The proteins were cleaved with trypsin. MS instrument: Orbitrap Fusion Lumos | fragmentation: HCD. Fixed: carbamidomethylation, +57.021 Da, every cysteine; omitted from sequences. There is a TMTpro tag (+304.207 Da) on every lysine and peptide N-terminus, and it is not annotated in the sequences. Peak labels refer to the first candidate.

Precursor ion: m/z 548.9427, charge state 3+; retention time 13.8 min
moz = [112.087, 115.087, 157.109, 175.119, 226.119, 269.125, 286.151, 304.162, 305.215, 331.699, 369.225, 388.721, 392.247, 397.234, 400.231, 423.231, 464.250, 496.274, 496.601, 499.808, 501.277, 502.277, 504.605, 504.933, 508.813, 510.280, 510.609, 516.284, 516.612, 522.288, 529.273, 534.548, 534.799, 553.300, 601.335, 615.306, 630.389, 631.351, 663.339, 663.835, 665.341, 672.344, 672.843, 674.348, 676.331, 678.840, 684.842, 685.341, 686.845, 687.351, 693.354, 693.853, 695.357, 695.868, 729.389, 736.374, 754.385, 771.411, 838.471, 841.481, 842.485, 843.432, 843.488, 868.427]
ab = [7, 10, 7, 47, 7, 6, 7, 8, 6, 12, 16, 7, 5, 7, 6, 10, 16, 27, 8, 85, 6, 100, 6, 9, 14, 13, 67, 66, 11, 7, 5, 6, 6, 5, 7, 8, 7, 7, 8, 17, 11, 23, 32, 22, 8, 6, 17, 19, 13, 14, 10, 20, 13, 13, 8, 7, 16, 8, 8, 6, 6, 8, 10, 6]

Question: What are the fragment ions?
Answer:
  175.119 y1 +R
  304.162 y2 +E
  392.247 b1 +S
  331.699 b3^2 +NR
  388.721 b4^2 +N
  157.109 y1-H2O
  286.151 y2-H2O
  771.411 y6-H3PO4
  423.231 b5-H3PO4^2
  516.284 p-H3PO4^3
  112.087 imm R-NH3
  305.215 whole tag

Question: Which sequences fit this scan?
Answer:
#1 SNRNS[+79.9663]IERER (99%)

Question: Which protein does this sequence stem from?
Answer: Arginine/serine-rich protein PNISR (PNISR, Q8TF01), residues 597 to 606.

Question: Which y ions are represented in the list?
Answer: y1 and y2.

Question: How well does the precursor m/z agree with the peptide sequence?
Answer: Computed m/z 548.9428, giving -0.2 ppm error.